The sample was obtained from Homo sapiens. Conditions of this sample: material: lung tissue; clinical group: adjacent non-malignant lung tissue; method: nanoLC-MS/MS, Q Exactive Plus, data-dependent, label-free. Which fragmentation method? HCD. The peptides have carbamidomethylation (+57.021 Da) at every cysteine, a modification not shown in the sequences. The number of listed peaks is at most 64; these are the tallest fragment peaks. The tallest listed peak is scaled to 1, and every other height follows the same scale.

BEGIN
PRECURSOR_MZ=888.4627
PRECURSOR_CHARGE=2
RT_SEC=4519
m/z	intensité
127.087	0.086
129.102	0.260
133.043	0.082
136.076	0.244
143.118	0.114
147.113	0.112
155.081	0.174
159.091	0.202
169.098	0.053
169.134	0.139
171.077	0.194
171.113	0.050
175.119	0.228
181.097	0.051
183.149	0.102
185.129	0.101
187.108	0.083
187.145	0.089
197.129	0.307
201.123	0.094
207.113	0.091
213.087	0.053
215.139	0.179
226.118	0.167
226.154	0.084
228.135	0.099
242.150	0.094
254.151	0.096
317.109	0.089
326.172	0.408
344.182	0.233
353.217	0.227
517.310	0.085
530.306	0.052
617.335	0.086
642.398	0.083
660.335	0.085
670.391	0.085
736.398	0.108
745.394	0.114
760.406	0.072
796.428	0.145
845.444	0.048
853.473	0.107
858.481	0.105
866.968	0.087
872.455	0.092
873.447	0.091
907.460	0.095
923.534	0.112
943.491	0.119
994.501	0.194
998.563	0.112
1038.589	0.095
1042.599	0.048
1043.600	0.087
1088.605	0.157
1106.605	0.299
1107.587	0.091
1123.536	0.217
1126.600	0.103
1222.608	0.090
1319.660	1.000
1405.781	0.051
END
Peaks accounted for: 175.119 [y(1) +R] | 517.310 [y(5)] | 907.460 [y(8) +FQN[Deamidated]] | 994.501 [y(9) +S] | 1123.536 [y(10) +E] | 1222.608 [y(11) +V] | 1319.660 [y(12) +P] | 660.335 [y(12)²⁺] | 215.139 [b(2) +IT] | 344.182 [b(3) +E] | 197.129 [b(2)-H2O] | 326.172 [b(3)-H2O] | 187.145 [a(2)]
Hits:
1. ITELPVESFQN[Deamidated]ATGLR [0.70]
2. ITELPVESFQ[Deamidated]NATGLR [0.25]
Protein: Prolargin (PRELP, P51888)
Organism: Homo sapiens